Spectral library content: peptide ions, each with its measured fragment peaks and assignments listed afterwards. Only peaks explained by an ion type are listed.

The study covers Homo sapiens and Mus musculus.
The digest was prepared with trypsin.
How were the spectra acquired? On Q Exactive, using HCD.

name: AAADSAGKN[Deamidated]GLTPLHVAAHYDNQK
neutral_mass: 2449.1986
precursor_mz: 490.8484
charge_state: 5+
mzs: [186.124, 258.145, 464.904, 504.239, 578.290, 591.785, 667.305, 688.344, 696.853, 746.369, 804.357, 832.430, 875.404, 881.433, 889.953, 946.435, 1045.512]
intensities: [31.1, 26.1, 67.5, 11.7, 12.1, 100.0, 52.7, 19.4, 79.6, 13.5, 9.8, 12.0, 22.2, 26.1, 26.1, 75.4, 26.7]
annotation: ["a3", "y2-NH3", "y12^3", "y4", "b13^2", "y10^2", "y5", "y12-NH3^2", "y12^2", "y21^3", "y6", "y15^2", "y7", "y16-NH3^2", "y16^2", "y8", "y9"]
Conf.: fairly high, 90%

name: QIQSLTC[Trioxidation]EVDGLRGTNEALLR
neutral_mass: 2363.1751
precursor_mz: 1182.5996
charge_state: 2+
mzs: [175.119, 214.156, 224.140, 225.124, 242.151, 288.202, 327.215, 352.198, 353.183, 370.210, 401.287, 439.235, 440.220, 442.243, 457.239, 472.326, 552.316, 553.303, 570.328, 600.347, 601.358, 648.861, 649.353, 653.368, 657.860, 698.395, 707.395, 715.414, 762.914, 771.918, 838.910, 847.417, 855.469, 873.478, 1029.585, 1053.016, 1173.593, 1199.695, 1314.721, 1413.771, 1693.823, 1794.851, 1907.944, 1994.998]
intensities: [37.4, 8.2, 2.6, 2.5, 9.7, 23.8, 2.5, 7.9, 10.1, 12.1, 18.3, 2.9, 7.9, 7.8, 3.5, 19.1, 3.3, 3.2, 2.9, 85.8, 18.7, 3.6, 4.0, 2.7, 100.0, 9.5, 79.8, 11.6, 3.9, 49.7, 2.7, 9.2, 2.7, 43.9, 15.6, 12.9, 42.6, 26.0, 12.8, 3.3, 19.9, 19.8, 8.2, 18.6]
annotation: ["y1", "a2", "b2-H2O", "b2-NH3", "b2", "y2", "internal GLR", "b3-H2O", "b3-NH3", "b3", "y3", "b4-H2O", "b4-NH3", "internal DGLR", "b4", "y4", "b5-H2O", "b5-NH3", "b5", "y11^2", "y5", "y12-H2O^2", "y12-NH3^2", "b6-H2O", "y12^2", "y6-NH3", "y13^2", "y6", "y14-H2O^2", "y14^2", "y15-NH3^2", "y15^2", "y8-H2O", "y8", "y9", "y19-H2O^2", "precursor-H2O^2", "y11", "y12", "y13", "y15", "y16", "y17", "y18"]
Conf.: fairly high, 90%